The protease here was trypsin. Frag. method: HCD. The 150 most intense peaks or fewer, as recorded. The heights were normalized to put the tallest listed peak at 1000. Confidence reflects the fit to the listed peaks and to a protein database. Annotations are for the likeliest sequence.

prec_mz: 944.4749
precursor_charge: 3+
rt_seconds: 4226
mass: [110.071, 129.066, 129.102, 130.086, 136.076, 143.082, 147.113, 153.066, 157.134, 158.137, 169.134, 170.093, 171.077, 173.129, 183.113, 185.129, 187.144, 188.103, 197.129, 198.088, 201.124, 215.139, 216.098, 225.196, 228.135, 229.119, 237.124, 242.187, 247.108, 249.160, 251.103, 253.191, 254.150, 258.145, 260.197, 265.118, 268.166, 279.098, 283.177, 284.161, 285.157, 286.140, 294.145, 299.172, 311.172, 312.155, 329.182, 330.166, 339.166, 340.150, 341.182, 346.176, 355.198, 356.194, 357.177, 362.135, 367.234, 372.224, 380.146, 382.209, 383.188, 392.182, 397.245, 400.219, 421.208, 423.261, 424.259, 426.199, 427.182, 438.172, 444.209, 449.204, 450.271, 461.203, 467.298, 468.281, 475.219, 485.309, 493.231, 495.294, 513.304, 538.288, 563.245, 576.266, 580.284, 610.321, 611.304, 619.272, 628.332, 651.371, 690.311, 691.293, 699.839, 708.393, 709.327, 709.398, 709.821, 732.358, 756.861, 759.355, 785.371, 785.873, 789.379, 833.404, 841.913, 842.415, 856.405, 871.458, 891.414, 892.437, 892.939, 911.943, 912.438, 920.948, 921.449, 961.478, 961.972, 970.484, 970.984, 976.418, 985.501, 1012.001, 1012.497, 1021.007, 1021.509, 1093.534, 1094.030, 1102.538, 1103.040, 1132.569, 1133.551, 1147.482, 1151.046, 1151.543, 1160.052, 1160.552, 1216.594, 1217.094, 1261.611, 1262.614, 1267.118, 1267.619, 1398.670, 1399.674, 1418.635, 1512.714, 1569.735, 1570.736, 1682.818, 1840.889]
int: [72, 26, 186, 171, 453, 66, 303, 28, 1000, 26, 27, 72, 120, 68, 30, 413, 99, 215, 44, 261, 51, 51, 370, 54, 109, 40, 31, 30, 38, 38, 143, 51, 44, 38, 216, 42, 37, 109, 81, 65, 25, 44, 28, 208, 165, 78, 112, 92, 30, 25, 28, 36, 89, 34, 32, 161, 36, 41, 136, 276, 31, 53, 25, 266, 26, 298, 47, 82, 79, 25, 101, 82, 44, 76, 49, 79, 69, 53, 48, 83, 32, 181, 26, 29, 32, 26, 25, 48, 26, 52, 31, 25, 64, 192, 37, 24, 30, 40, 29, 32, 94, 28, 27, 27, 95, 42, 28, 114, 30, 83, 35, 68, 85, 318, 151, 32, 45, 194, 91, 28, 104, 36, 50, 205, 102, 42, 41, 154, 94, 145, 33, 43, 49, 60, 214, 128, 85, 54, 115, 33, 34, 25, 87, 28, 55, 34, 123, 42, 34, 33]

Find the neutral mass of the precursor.
By the relation M = (m/z − 1.00728) × 3, M is 2830.403 Da.

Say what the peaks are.
110.071 -> imm H; 129.102 -> y1-H2O; 130.086 -> y1-NH3; 136.076 -> imm Y; 147.113 -> y1; 157.134 -> a2; 158.137 -> a2 M+1; 173.129 -> internal-TV-CO; 183.113 -> internal-TV-H2O; 185.129 -> b2; 187.144 -> internal-TL-CO; 188.103 -> internal-NT-CO; 197.129 -> internal-TL-H2O; 198.088 -> internal-NT-H2O; 201.124 -> internal-TV; 215.139 -> internal-TL; 216.098 -> internal-NT; 228.135 -> internal-LN; 229.119 -> internal-LD; 237.124 -> internal-YT-CO; 242.187 -> y2-H2O; 247.108 -> internal-YT-H2O; 251.103 -> internal-DY-CO; 258.145 -> internal-TVG; 260.197 -> y2; 265.118 -> internal-YT; 279.098 -> internal-DY; 285.157 -> internal-LGN; 286.140 -> internal-GLD; 299.172 -> b3; 311.172 -> internal-LNT-H2O; 312.155 -> internal-TLD-H2O; 329.182 -> internal-LNT; 330.166 -> internal-TLD; 362.135 -> internal-DYT-H2O; 372.224 -> a4; 380.146 -> internal-DYT; 382.209 -> b4-H2O; 392.182 -> internal-LDY; 400.219 -> b4; 421.208 -> internal-YTVG; 423.261 -> y3; 438.172 -> internal-GNHE; 444.209 -> internal-NTLD; 449.204 -> internal-YGLD; 485.309 -> a5; 493.231 -> internal-TLDY; 495.294 -> b5-H2O; 513.304 -> b5; 538.288 -> y4; 610.321 -> b6-H2O; 611.304 -> b6-NH3; 628.332 -> b6; 651.371 -> y5; 699.839 -> y11²⁺; 708.393 -> y6; 709.398 -> y6 M+1; 756.861 -> y12²⁺; 785.371 -> y13²⁺; 785.873 -> y13²⁺ M+1; 833.404 -> y14-NH3²⁺; 841.913 -> y14²⁺; 842.415 -> y14²⁺ M+1; 871.458 -> y7; 892.437 -> b8; 911.943 -> y16-H2O²⁺; 912.438 -> y16-NH3²⁺; 920.948 -> y16²⁺; 921.449 -> y16²⁺ M+1; 961.478 -> y17-H2O²⁺; 961.972 -> y17-NH3²⁺; 970.484 -> y17²⁺; 970.984 -> y17²⁺ M+1; 985.501 -> y8; 1012.001 -> y18-H2O²⁺; 1012.497 -> y18-NH3²⁺; 1021.007 -> y18²⁺; 1021.509 -> y18²⁺ M+1; 1093.534 -> y19-H2O²⁺; 1094.030 -> y19-H2O²⁺ M+1; 1102.538 -> y19²⁺; 1103.040 -> y19²⁺ M+1; 1132.569 -> y9; 1151.046 -> y20-H2O²⁺; 1151.543 -> y20-H2O²⁺ M+1; 1160.052 -> y20²⁺; 1160.552 -> y20²⁺ M+1; 1216.594 -> y21²⁺; 1217.094 -> y21²⁺ M+1; 1261.611 -> y10; 1262.614 -> y10 M+1; 1267.118 -> y22²⁺; 1267.619 -> y22²⁺ M+1; 1398.670 -> y11; 1399.674 -> y11 M+1; 1512.714 -> y12; 1569.735 -> y13; 1570.736 -> y13 M+1; 1682.818 -> y14; 1840.889 -> y16

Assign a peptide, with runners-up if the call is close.
- ALNTLDYTVGTLGNHEFNYGLDYLK, probability 90%